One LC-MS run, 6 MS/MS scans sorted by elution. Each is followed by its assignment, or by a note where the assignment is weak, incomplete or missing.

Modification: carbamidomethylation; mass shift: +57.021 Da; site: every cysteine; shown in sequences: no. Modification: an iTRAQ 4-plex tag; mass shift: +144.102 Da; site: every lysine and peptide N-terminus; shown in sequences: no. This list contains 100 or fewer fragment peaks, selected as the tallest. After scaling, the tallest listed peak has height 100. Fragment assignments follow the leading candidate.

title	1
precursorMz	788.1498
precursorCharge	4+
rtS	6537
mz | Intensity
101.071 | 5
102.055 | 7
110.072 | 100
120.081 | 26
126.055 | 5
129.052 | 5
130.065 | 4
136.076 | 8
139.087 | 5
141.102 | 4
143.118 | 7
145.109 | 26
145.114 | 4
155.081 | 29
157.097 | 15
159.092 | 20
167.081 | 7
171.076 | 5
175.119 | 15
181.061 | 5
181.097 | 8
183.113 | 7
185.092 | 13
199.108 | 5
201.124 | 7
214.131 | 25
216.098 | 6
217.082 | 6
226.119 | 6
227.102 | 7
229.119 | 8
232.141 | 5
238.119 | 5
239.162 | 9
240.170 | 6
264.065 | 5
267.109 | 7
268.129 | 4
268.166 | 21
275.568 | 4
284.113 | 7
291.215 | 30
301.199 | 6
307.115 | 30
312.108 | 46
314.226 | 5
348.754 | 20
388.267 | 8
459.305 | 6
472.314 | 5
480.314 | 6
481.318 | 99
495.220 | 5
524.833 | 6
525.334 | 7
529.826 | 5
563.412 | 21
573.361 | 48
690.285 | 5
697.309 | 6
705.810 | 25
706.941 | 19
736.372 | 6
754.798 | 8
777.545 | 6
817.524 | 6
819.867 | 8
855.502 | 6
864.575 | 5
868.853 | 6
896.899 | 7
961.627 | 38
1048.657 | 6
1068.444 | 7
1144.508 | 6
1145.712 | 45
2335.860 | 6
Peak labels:
291.215  y_1+
563.412  y_2+
777.545  y_4+
864.575  y_5+
961.627  y_6+
481.318  y_6++
1048.657  y_7+
524.833  y_7++
1145.712  y_8+
573.361  y_8++
706.941  y_11++
312.108  b_1+
690.285  b_12++
754.798  b_13++
868.853  b_15++
472.314  y_6-H2O++
1144.508  b_11-H3PO4+
705.810  b_13-H3PO4++
819.867  b_15-H3PO4++
896.899  b_17-H3PO4++
284.113  a_1+
155.081  int(PG)
157.097  int(PS-CO)
167.081  int(PS-H2O)
185.092  int(PS)
199.108  int(EP-CO)
201.124  int(EV-CO)
216.098  int(SQ)
227.102  int(EP)
229.119  int(EV)
267.109  int(HE)
268.166  int(PGL)
495.220  int(HEVE)
101.071  imm. Q
102.055  imm. E
110.072  imm. H
159.092  imm. W
145.109  intact tag
525.334  y_7++ 13C
Top candidate: S[Phospho]PGSGSQSSGWHEVEPGLPSPSTLKK isolated at M+1 (prob. 0.80); else SPGS[Phospho]GSQSSGWHEVEPGLPSPSTLKK isolated at M+1 (prob. 0.10)
The peaks do not settle the modification site.

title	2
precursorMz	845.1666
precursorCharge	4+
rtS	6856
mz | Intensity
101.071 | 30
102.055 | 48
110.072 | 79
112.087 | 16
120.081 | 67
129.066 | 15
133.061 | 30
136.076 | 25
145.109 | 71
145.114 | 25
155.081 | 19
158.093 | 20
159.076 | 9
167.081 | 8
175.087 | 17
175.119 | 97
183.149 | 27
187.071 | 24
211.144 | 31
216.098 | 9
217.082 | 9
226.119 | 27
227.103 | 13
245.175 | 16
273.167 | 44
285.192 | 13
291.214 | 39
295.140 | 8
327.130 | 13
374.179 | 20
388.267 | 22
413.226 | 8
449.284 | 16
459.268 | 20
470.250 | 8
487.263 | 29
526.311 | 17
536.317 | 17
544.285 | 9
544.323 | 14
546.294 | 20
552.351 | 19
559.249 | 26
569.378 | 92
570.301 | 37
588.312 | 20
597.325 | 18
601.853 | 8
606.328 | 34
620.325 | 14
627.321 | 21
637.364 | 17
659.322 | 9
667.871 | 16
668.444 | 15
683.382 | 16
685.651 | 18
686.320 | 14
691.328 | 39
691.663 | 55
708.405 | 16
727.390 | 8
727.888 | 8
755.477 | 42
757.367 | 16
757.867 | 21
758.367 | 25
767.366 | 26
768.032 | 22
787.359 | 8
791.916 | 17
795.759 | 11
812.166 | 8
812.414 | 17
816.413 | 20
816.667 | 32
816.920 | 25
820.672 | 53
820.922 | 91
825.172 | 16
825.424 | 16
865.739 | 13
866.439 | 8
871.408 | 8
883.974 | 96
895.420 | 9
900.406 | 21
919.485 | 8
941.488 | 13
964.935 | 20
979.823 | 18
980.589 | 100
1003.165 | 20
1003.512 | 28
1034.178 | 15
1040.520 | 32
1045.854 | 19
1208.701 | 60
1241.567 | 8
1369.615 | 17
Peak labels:
175.119  y_1+
569.378  y_5+
285.192  y_5++
668.444  y_6+
755.477  y_7+
980.589  y_9+
1208.701  y_11+
883.974  y_16++
941.488  y_17++
795.759  y_21+++
273.167  b_1+
685.651  b_17+++
158.093  y_1-NH3+
552.351  y_5-NH3+
470.250  b_4-H3PO4+
895.420  b_8-H3PO4+
757.367  b_13-H3PO4++
245.175  a_1+
820.672  parent-H3PO4++++
101.071  imm. Q
102.055  imm. E
110.072  imm. H
112.087  imm. R-NH3
120.081  imm. F
145.109  intact tag
757.867  b_13-H3PO4++ 13C
758.367  b_13-H3PO4++ 13C2
820.922  parent-H3PO4++++ 13C
Top candidate: QAGS[Phospho]HSNSFRLSN[Deamidated]GRTEDVEPQSVPLLAR (prob. 0.90)

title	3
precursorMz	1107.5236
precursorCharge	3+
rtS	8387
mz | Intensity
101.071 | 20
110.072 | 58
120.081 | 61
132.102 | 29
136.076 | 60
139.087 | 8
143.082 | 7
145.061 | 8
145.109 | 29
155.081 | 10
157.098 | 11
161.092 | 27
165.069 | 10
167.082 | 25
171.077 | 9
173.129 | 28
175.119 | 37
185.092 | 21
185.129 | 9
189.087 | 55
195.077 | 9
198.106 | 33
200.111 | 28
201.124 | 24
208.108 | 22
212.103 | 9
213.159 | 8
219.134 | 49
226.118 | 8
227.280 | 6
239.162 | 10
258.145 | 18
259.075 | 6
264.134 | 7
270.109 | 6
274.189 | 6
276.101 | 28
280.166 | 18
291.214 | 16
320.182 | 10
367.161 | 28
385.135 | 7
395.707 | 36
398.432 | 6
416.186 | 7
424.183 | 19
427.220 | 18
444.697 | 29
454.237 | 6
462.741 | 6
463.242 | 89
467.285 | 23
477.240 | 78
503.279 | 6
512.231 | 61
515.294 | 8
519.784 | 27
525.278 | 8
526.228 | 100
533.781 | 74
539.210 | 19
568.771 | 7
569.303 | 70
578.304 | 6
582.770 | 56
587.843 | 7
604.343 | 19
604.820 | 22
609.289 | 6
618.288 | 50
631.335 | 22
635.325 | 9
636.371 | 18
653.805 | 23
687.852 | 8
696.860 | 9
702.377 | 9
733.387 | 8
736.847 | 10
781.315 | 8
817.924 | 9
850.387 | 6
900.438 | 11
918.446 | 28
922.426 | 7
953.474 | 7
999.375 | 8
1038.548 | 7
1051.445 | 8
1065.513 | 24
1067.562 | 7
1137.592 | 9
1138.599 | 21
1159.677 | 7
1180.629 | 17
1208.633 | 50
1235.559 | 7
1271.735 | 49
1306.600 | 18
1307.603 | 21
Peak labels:
132.102  y_1+
219.134  y_2+
320.182  y_3+
416.186  b_5++
444.697  b_6++
1051.445  b_7+
526.228  b_7++
582.770  b_8++
1235.559  b_9+
618.288  b_9++
1306.600  b_10+
653.805  b_10++
201.124  y_2-H2O+
467.285  b_3-H3PO4+
604.343  b_4-H3PO4+
733.387  b_5-H3PO4+
395.707  b_6-H3PO4++
953.474  b_7-H3PO4+
477.240  b_7-H3PO4++
533.781  b_8-H3PO4++
1137.592  b_9-H3PO4+
569.303  b_9-H3PO4++
609.289  b_9-H2O++
1208.633  b_10-H3PO4+
604.820  b_10-H3PO4++
696.860  b_12-H3PO4++
736.847  b_12-H2O++
817.924  b_14-H3PO4++
143.082  int(AA)
155.081  int(GP)
157.098  int(PS-CO)
161.092  int(TS-CO)
167.082  int(PS-H2O)
171.077  int(TS-H2O)
185.092  int(PS)
185.129  int(LA)
189.087  int(TS)
212.103  int(GPG)
213.159  int(LV)
270.109  int(GPD)
276.101  int(QM[Oxidation])
367.161  int(PGPD)
385.135  int(PDGD)
424.183  int(PGPDG)
427.220  int(PSLE)
539.210  int(PGPDGD)
101.071  imm. Q
110.072  imm. H
136.076  imm. Y
145.109  intact tag
1138.599  b_9-H3PO4+ 13C
1307.603  b_10+ 13C
Top candidate: RPS[Phospho]HEGYLAAPSLEGPGPDGDGQM[Oxidation]QLVTSL isolated at M+1 (prob. 0.85)

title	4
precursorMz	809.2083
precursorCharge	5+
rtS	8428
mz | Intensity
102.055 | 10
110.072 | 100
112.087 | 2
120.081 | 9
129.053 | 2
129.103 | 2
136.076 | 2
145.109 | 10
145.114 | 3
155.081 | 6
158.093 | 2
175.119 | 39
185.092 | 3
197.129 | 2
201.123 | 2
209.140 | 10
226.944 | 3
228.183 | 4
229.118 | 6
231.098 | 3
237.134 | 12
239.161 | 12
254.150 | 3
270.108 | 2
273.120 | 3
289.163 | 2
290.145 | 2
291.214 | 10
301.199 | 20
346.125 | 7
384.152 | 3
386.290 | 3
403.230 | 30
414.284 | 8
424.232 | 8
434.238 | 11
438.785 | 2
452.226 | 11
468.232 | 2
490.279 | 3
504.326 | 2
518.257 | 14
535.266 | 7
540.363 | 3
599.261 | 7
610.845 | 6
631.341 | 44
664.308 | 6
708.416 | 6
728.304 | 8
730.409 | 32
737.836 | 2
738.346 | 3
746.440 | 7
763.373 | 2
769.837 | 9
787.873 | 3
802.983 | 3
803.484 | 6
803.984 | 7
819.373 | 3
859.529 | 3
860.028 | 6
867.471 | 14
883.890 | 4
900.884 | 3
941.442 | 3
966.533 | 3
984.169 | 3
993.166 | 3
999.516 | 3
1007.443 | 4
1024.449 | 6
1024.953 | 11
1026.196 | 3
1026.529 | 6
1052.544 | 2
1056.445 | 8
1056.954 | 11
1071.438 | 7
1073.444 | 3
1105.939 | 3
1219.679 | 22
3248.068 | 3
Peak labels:
175.119  y_1+
290.145  y_2+
403.230  y_3+
518.257  y_4+
631.341  y_5+
730.409  y_6+
867.471  y_7+
434.238  y_7++
966.533  y_8+
1219.679  y_11+
746.440  y_12++
802.983  y_13++
859.529  y_14++
289.163  b_2+
452.226  b_3+
599.261  b_4+
728.304  b_5+
1071.438  b_8+
158.093  y_1-NH3+
273.120  y_2-NH3+
535.266  b_4-CH4SO+
664.308  b_5-CH4SO+
763.373  b_6-CH4SO+
1007.443  b_8-CH4SO+
769.837  b_12-H3PO4++
819.373  b_13-H3PO4++
883.890  b_14-H3PO4++
1056.445  b_17-H3PO4++
424.232  a_3+
155.081  int(PG)
201.123  int(EV-CO)
209.140  int(VH-CO)
229.118  int(EV)
231.098  int(ET)
237.134  int(VH)
254.150  int(PGV)
346.125  int(TED)
386.290  int(LK)
490.279  int(PGVVH)
540.363  int(LKPG)
102.055  imm. E
110.072  imm. H
112.087  imm. R-NH3
136.076  imm. Y
145.109  intact tag
803.484  y_13++ 13C
803.984  y_13++ 13C2
860.028  y_14++ 13C
1056.954  b_17-H3PO4++ 13C
Top candidate: GSYM[Oxidation]EVEDNRS[Phospho]QVETEDLILKPGVVHVIDIDR isolated at M+2 (prob. 0.99)

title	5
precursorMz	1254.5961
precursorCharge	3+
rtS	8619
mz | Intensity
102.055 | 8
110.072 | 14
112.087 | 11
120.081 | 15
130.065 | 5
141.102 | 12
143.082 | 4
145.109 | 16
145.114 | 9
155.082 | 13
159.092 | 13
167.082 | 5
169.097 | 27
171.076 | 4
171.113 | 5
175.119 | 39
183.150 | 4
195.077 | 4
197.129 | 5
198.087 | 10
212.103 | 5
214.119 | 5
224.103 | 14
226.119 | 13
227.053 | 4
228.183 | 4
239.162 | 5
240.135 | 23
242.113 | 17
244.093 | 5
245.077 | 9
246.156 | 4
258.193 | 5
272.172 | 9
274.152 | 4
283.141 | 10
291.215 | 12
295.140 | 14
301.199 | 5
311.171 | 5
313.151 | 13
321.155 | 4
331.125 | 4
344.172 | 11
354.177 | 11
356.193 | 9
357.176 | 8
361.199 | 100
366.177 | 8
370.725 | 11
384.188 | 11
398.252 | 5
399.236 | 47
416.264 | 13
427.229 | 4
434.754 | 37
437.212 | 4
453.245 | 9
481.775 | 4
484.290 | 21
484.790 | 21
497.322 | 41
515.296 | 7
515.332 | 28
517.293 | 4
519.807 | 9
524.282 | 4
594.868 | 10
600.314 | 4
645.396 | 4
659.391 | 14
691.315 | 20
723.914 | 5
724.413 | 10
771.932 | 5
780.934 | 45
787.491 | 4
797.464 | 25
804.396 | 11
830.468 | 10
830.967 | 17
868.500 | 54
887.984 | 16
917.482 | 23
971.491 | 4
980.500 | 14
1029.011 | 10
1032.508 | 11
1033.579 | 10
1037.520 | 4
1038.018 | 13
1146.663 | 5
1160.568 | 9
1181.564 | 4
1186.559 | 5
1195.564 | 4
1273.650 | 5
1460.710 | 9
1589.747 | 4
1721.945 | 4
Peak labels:
175.119  y_1+
361.199  y_2+
691.315  y_5+
804.396  y_6+
917.482  y_7+
1032.508  y_8+
1160.568  y_9+
1273.650  y_10+
274.152  b_1+
515.296  b_3+
787.491  b_4+
594.868  b_6++
659.391  b_7++
723.914  b_8++
780.934  b_9++
830.468  b_10++
887.984  b_11++
971.491  b_12++
1029.011  b_13++
344.172  y_2-NH3+
771.932  b_9-H2O++
1037.520  b_14-H3PO4++
246.156  a_1+
331.125  int(SQD)
357.176  int(LQD)
102.055  imm. E
112.087  imm. R-NH3
159.092  imm. W
145.109  intact tag
724.413  b_8++ 13C
830.967  b_10++ 13C
1038.018  b_14-H3PO4++ 13C
Top candidate: ELQKKEEENVDS[Phospho]DDEGELQDLLSQDWR isolated at M+2 (prob. 0.95)

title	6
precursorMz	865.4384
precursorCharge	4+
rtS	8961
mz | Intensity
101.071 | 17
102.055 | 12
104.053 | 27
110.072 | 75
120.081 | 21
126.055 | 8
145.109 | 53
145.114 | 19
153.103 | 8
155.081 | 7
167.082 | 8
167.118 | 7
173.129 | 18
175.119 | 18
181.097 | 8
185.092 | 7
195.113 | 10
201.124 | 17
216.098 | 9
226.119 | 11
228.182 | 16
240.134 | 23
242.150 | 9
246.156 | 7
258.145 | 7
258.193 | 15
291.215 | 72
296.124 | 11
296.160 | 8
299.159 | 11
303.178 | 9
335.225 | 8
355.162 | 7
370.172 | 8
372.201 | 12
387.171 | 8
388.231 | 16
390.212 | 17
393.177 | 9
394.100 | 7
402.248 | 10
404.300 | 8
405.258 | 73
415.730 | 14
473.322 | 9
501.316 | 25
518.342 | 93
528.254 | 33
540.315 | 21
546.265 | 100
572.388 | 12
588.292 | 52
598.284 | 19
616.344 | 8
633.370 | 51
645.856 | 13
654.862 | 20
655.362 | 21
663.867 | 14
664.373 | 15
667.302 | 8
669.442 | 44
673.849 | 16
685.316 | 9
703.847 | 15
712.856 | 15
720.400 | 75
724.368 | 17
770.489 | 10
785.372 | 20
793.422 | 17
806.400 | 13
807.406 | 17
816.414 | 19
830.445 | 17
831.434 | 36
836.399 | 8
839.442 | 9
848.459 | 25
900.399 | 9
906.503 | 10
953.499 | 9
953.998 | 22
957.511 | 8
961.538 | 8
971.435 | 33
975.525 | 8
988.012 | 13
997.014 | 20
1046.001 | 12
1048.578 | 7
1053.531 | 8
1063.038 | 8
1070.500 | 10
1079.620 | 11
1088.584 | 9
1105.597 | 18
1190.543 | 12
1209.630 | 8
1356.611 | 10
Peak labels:
291.215  y_1+
405.258  y_2+
518.342  y_3+
633.370  y_4+
720.400  y_5+
848.459  y_6+
961.538  y_7+
1048.578  y_8+
1105.597  y_9+
246.156  b_1+
303.178  b_2+
390.212  b_3+
712.856  b_12++
388.231  y_2-NH3+
501.316  y_3-NH3+
616.344  y_4-NH3+
830.445  y_6-H2O+
831.434  y_6-NH3+
415.730  y_6-H2O++
372.201  b_3-H2O+
546.265  b_5-H3PO4+
663.867  b_12-H3PO4++
703.847  b_12-H2O++
1046.001  b_19-H2O++
155.081  int(PG)
167.118  int(PP-CO)
173.129  int(LS-CO)
195.113  int(PP)
201.124  int(LS)
216.098  int(SQ)
240.134  int(GLS-H2O)
242.150  int(QL)
258.145  int(GLS)
370.172  int(PGSQ)
473.322  int(LSK)
598.284  int(PGSQLD)
101.071  imm. Q
104.053  imm. M
145.109  intact tag
664.373  b_12-H3PO4++ 13C
Top candidate: TGSSS[Phospho]PPGGLSKPGSQLDSMLGSLQSDLNK isolated at M+1 (prob. 0.65); else TGSS[Phospho]SPPGGLSKPGSQLDSMLGSLQSDLNK isolated at M+1 (prob. 0.30)
The peaks do not settle the modification site.

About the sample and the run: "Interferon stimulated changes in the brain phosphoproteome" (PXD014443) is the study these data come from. The sample is from Mus musculus. Experimental condition: material: primary astrocytes; extract: singly phosphorylated peptides; fraction: 2. The protein sample was treated with trypsin for digestion. Instrument of acquisition: Q Exactive.